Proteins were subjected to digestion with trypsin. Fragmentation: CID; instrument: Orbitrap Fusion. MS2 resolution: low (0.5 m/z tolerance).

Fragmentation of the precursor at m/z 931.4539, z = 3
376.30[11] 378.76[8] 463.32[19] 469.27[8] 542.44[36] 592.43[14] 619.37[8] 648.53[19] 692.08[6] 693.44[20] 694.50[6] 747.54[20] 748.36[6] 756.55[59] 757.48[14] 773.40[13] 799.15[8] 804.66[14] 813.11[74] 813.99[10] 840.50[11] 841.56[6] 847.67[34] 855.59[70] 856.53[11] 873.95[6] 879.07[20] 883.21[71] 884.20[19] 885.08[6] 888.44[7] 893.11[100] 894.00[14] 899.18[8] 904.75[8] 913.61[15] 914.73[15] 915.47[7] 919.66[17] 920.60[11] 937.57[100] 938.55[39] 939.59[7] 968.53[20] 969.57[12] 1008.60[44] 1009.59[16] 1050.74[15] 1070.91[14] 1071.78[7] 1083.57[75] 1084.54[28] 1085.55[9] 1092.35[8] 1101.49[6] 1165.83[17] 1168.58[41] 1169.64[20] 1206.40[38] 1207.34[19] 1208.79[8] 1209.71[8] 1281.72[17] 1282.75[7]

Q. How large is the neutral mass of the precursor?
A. Applying (m/z − 1.00728) × 3 yields 2791.340 Da.

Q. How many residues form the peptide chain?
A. Residue count: 20.

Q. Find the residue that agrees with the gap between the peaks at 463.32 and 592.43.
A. The residue matching the gap of 129.11 is glutamate (E), residue mass 129.04.

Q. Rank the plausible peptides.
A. (tmt)-EMEHVLDPDSELC(cam)APFTESK(tmt)
Estimated probability: 0.99

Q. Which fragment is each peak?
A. 376.30 = y1, 378.76 = b4^2, 463.32 = y2, 469.27 = y6^2, 542.44 = b7^2, 592.43 = y3, 619.37 = b3, 648.53 = b9^2, 692.08 = b10^2, 693.44 = y4, 694.50 = y4+i, 747.54 = b11-H2O^2, 756.55 = b11^2, 813.11 = b12^2, 840.50 = y5, 841.56 = y5+i, 855.59 = y13^2, 893.11 = b13^2, 937.57 = y6, 938.55 = y6+i, 968.53 = b6, 1008.60 = y7, 1009.59 = y7+i, 1050.74 = b16^2, 1083.57 = b7, 1084.54 = b7+i, 1165.83 = b18^2, 1168.58 = y8, 1169.64 = y8+i, 1208.79 = y19-H2O^2 or b19^2, 1281.72 = y9, 1282.75 = y9+i

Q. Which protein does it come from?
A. UPF0606 protein KIAA1549L (KIAA1549L, Q6ZVL6), residues 1442 to 1461.

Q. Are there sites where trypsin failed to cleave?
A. Missed cleavages: none.

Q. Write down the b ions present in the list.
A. b3, b4, b6, b7, b9, b10, b11, b12, b13, b16 and b18.

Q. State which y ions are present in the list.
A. y1, y2, y3, y4, y5, y6, y7, y8, y9 and y13.